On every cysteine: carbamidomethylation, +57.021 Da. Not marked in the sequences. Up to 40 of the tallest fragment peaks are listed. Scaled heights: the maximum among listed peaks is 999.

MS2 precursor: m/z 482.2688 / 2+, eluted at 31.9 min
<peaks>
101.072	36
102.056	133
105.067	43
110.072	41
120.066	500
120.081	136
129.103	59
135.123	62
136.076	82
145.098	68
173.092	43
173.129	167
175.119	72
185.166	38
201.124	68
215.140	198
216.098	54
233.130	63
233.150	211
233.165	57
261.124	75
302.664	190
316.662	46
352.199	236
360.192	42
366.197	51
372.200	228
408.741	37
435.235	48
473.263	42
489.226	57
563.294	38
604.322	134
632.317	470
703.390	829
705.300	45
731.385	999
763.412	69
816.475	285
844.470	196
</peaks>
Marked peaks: imm. Q at 101.072, y_1-H2O at 102.056, y_1 at 120.066, imm. Y at 136.076, y_2-H2O at 215.140, b_2 at 216.098, int. PY-CO at 233.130, y_2 at 233.150, int. PY at 261.124, b_5^2 at 316.662, int. PYV at 360.192, b_6^2 at 366.197, b_3 at 372.200, precursor-H2O^2 at 473.263, a_5 at 604.322, b_5 at 632.317, a_6 at 703.390, b_6 at 731.385, a_7 at 816.475, b_7 at 844.470
Proposed sequence: SQRPYVLT (confident)
Modified residues: none
Elemental formula: C43H70N12O13
Monoisotopic mass: 962.5185 Da
Mass error: +4.7 ppm
Intensity explained: 75%
From protein: Collagen alpha-3(VI) chain (Col6a3, E9PWQ3)
Organism: Mus musculus
Stretches of unproven order: S1-Q2, P4-Y5

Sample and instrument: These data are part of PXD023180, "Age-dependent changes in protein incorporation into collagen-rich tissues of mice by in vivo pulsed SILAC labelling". Sample source (organism): Mus musculus. Bone/cartilage: DTT/IAA, 4 M GuHCl, trypsin; plasma and cryomilled skin: urea/SDS extraction, methanol/chloroform precipitation, trypsin; C18 SPE. Nano-LC (50 cm EASY-Spray, 60 min gradient) on Orbitrap Fusion Lumos or Q Exactive HF. Sample details: treatment: pulsed SILAC heavy lysine diet. Protease: trypsin. Fragmentation: HCD.